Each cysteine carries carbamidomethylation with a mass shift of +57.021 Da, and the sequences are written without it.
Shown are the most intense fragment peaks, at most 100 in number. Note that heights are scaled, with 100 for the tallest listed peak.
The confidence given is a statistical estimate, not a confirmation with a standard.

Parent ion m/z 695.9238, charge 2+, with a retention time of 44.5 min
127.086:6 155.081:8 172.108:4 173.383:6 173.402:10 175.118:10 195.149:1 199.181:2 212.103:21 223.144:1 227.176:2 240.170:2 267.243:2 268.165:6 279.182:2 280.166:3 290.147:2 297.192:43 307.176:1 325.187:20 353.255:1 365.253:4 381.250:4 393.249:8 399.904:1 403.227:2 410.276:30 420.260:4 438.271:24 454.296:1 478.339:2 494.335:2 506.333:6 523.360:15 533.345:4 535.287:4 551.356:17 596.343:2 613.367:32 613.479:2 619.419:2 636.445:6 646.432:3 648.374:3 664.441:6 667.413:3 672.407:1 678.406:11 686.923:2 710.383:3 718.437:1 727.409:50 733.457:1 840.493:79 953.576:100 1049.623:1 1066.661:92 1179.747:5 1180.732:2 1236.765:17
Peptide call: GPGLLLINPIIDR
Confidence in the match: 99%
Runners-up: -
PTMs: none
Theoretical neutral mass: 1389.8344 Da
Explained intensity: 88%
Bonds covered: 11 of 12
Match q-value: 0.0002
Protein: Modulator of FtsH protease HflC (hflC, A0A0D8FW60)
Protein's organism: Ferrimicrobium acidiphilum
Observed mass: 1389.833 Da
Order not shown by the fragments: P9-I10
Marked peaks: y1 (175.118); y2 (290.147); y3 (403.227); y5 (613.367); y6 (727.409); y7 (840.493); y8 (953.576); y9 (1066.661); y10 (1179.747); y11 (1236.765); y12++ (667.413); b2 (155.081); b3 (212.103); b4 (325.187); b5 (438.271); b6 (551.356); b7 (664.441); y5-NH3 (596.343); y6-NH3 (710.383); b4-H2O (307.176); b5-H2O (420.260); b6-H2O (533.345); b7-H2O (646.432); a2 (127.086); a4 (297.192); a5 (410.276); a6 (523.360); a7 (636.445); precursor-H2O++ (686.923); int LL-CO (199.181); int LL (227.176); int PGL (268.165); int PGLL (381.250); int PGLLL (494.335)

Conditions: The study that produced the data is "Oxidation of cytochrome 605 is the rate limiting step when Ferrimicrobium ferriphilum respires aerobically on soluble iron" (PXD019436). The analysed material came from Ferrimicrobium acidiphilum DSM 19497. Recorded for this sample: run type: fraction series; strain: DSM 19497; material: cells; fraction: basic reverse phase fraction 03. Digestion was done with trypsin. Spectra from Orbitrap Fusion, fragmentation method HCD.